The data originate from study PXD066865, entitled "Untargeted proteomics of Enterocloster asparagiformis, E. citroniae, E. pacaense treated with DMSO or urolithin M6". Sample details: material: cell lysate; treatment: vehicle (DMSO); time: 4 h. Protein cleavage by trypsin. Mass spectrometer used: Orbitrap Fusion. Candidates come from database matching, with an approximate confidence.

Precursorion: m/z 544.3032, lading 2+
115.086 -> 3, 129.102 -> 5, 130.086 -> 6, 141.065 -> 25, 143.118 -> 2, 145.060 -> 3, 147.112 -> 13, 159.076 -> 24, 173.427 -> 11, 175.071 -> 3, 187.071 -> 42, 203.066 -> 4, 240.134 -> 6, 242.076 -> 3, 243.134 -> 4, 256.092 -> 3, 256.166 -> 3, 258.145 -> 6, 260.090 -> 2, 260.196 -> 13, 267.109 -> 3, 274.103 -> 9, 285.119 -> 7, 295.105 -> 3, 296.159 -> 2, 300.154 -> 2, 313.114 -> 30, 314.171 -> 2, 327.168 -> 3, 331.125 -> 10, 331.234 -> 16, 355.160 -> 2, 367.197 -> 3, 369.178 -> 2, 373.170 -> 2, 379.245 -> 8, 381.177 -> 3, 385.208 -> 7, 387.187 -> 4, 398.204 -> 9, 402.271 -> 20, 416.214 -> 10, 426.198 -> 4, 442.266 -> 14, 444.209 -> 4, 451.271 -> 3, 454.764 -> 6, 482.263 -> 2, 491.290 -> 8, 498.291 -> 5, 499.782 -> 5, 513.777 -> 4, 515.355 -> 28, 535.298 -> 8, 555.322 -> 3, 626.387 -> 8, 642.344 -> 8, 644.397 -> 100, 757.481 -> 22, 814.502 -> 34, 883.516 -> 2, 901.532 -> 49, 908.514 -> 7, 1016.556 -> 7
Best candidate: ADSGIELAALK, 99%
PTMs: none | Molecular formula: C47H82N12O17 | Matched intensity: 82% | Neutral mass: 1086.592 Da | Residues whose order the peaks leave open: none
Fragment matches: 129.102 -> y1-H2O | 130.086 -> y1-NH3 | 145.060 -> internal-SG | 147.112 -> y1 | 159.076 -> a2 | 175.071 -> internal-DS-CO | 187.071 -> b2 | 203.066 -> internal-DS | 240.134 -> internal-SGI-H2O | 242.076 -> internal-DSG-H2O | 243.134 -> internal-IE | 256.092 -> b3-H2O | 256.166 -> internal-LAA | 258.145 -> internal-SGI | 260.090 -> internal-DSG | 260.196 -> y2 | 274.103 -> b3 | 296.159 -> internal-ELA-H2O | 300.154 -> internal-GIE | 313.114 -> b4-H2O | 314.171 -> internal-ELA | 331.125 -> b4 | 331.234 -> y3 | 373.170 -> internal-DSGI | 379.245 -> y7++ | 385.208 -> internal-ELAA | 387.187 -> internal-SGIE | 402.271 -> y4 | 416.214 -> a5 | 426.198 -> b5-H2O | 442.266 -> y9-H2O++ | 444.209 -> b5 | 451.271 -> y9++ | 499.782 -> y10-H2O++ | 515.355 -> y5 | 535.298 -> p-H2O++ | 626.387 -> y6-H2O | 644.397 -> y6 | 757.481 -> y7 | 814.502 -> y8 | 883.516 -> y9-H2O | 901.532 -> y9 | 1016.556 -> y10